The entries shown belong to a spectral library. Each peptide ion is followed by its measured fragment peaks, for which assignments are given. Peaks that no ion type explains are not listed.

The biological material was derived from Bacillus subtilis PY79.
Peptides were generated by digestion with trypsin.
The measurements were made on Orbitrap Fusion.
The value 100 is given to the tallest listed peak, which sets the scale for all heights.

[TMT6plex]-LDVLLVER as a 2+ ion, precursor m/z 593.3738
102.055 2 imm(E)
158.093 3 y1-NH3
175.119 25 y1
230.171 28 tag ion
287.136 5 y2-NH3
304.163 2 y2
315.260 6 a1
326.245 2 int(VLL)
328.188 5 int(DVL)
343.255 6 b1
386.205 3 y3-NH3
403.231 2 y3
441.272 3 int(DVLL)
458.283 24 b2
516.316 3 y4
529.356 5 a3
557.352 24 b3
629.400 5 y5
642.441 3 a4
670.436 43 b4
728.469 27 y6
755.525 4 a5
783.520 31 b5
843.496 13 y7
882.589 8 b6
1185.743 100 prec
Confidence in the match: 0.99

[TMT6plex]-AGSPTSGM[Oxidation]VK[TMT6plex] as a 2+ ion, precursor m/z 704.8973
230.171 24 tag ion
273.213 12 a1
301.208 8 b1
330.235 1 a2
358.230 8 b2
376.277 13 y1
417.267 12 a3
427.252 1 b3-H2O
445.262 17 b3
475.346 6 y2
558.383 4 y3-CH4SO
615.406 5 y4-CH4SO
643.364 4 b5
672.900 100 prec-CH4SO²⁺
702.436 6 y5-CH4SO
730.396 4 b6
766.435 1 y5
787.418 7 b7
803.484 3 y6-CH4SO
870.454 8 b8-CH4SO
900.538 21 y7-CH4SO
934.451 1 b8
964.536 2 y7
969.525 6 b9-CH4SO
1044.591 11 y9-CH4SO
1108.588 1 y9
Confidence in the match: 0.99

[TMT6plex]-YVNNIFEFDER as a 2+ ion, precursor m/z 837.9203
120.081 19 imm(F)
136.076 9 imm(Y)
158.093 7 y1-NH3
175.119 43 y1
217.083 4 int(DE-CO)
229.094 6 int(NN)
230.171 99 tag ion
245.077 5 int(DE)
249.124 5 int(FE-CO)
277.119 6 int(FE)
286.152 6 y2-H2O
287.136 11 y2-NH3
304.162 100 y2
328.163 5 int(VNN)
342.178 6 int(NNI)
365.240 23 a1
393.235 45 b1
402.163 4 y3-NH3
464.308 7 a2
492.304 19 b2
566.259 11 y4
606.347 25 b3
692.395 16 a4
695.301 4 y5
720.391 61 b4
805.480 15 a5
833.475 26 b5
842.371 8 y6
955.456 6 y7
980.544 9 b6
1052.472 4 y8-NH3
1069.500 8 y8
1109.587 12 b7
1166.517 5 y9-NH3
1183.544 11 y9
1282.611 15 y10
1371.685 6 b9
Confidence in the match: 0.99